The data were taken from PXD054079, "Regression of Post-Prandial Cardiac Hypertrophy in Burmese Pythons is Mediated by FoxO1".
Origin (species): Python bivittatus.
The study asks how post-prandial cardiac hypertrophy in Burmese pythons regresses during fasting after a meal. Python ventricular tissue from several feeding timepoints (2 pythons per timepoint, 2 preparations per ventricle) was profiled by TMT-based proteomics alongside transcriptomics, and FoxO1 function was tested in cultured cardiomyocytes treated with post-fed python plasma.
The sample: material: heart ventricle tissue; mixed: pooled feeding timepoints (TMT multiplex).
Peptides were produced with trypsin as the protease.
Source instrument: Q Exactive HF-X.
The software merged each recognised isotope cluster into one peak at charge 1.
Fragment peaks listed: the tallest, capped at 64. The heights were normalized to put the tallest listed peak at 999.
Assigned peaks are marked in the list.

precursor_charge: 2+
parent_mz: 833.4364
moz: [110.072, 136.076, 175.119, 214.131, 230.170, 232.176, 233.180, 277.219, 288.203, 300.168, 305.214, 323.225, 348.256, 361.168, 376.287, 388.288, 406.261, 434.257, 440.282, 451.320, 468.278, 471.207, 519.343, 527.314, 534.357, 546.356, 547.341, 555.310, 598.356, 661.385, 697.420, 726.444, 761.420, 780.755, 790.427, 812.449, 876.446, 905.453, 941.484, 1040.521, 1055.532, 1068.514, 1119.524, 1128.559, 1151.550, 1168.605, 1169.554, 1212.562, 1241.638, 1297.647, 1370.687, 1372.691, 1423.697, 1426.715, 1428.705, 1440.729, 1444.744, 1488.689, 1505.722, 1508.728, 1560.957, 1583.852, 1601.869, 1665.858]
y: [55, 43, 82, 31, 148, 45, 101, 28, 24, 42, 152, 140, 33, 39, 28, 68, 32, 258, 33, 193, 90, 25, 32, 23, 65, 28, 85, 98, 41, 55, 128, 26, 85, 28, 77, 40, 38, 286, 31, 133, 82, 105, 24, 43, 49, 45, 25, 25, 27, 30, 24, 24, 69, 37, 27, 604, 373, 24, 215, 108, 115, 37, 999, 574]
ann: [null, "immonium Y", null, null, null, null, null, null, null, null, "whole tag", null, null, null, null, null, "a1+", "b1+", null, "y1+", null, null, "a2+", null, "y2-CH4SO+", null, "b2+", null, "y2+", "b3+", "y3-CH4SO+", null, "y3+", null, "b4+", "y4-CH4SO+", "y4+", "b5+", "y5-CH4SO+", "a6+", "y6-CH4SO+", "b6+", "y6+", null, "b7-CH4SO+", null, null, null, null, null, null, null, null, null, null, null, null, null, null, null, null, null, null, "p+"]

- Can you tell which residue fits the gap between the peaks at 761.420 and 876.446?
  Measured gap 115.026 versus residue mass 115.027: a match to aspartate (D).

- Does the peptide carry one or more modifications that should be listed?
  Yes. Modification(s): a TMTpro tag on the N-terminus, oxidation on M7 and a TMTpro tag on K8.

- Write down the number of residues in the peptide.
  Length: 8 residues.

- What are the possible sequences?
  (+304.21)-EINEDYM(+15.99)K(+304.21) [near certain]

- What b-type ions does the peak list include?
  b1, b2, b3, b4, b5 and b6.

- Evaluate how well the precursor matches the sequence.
  The theoretical m/z is 833.4361, which gives an error of +0.3 ppm.

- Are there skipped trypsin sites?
  None.

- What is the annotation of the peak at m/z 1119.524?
  You are looking at y6+ at m/z 1119.524, which corresponds to the last 6 residues (NEDYMK), charge 1+.